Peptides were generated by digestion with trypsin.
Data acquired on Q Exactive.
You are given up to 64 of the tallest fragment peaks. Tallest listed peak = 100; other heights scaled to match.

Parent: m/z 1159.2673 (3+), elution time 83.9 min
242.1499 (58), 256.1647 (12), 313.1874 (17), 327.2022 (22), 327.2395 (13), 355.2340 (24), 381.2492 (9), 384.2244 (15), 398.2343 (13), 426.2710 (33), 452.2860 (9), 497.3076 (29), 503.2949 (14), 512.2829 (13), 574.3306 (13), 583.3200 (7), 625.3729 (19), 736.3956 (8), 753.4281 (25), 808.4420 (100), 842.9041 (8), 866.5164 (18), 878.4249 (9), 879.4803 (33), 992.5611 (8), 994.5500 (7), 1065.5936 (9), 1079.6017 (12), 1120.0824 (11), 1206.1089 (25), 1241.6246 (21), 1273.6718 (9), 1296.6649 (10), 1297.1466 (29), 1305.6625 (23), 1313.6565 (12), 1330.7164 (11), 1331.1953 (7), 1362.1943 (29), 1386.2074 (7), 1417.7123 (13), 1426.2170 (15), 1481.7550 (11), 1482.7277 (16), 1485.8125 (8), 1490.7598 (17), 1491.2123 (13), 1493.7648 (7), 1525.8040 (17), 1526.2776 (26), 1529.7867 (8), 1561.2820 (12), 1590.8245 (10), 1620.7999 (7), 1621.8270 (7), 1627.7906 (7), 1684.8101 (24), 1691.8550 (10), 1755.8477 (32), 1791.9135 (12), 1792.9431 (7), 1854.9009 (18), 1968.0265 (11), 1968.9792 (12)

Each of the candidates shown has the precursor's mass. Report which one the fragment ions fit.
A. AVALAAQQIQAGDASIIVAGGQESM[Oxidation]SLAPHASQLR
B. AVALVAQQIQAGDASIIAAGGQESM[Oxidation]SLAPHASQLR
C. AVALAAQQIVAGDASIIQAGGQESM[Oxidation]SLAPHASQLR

Result: A, AVALAAQQIQAGDASIIVAGGQESM[Oxidation]SLAPHASQLR. Compare the matched b and y ions: 30 for A, 15 for B and 23 for C.

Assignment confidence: 99%
Labelled peaks: y4 (503.2949) | y5 (574.3306) | y7 (808.4420) | y8 (879.4803) | y9 (992.5611) | y10 (1079.6017) | y12 (1313.6565) | y15 (1627.7906) | y16 (1684.8101) | y16^2 (842.9041) | y17 (1755.8477) | y17^2 (878.4249) | y18 (1854.9009) | y19 (1968.0265) | y22^2 (1120.0824) | y24^2 (1206.1089) | y25^2 (1241.6246) | y26^2 (1305.6625) | y27^2 (1362.1943) | y28^2 (1426.2170) | y31^2 (1561.2820) | b3 (242.1499) | b4 (355.2340) | b5 (426.2710) | b6 (497.3076) | b7 (625.3729) | b8 (753.4281) | b9 (866.5164) | b10 (994.5500) | b11 (1065.5936) | y16-64 (1620.7999) | y17-64 (1691.8550) | y26-18^2 (1296.6649) | y26-17^2 (1297.1466) | y28-17^2 (1417.7123) | y29-17^2 (1481.7550) | b8-17 (736.3956) | a4 (327.2395) | int ALA (256.1647) | int IQA (313.1874) | int ALAA (327.2022) | int LAAQ (384.2244)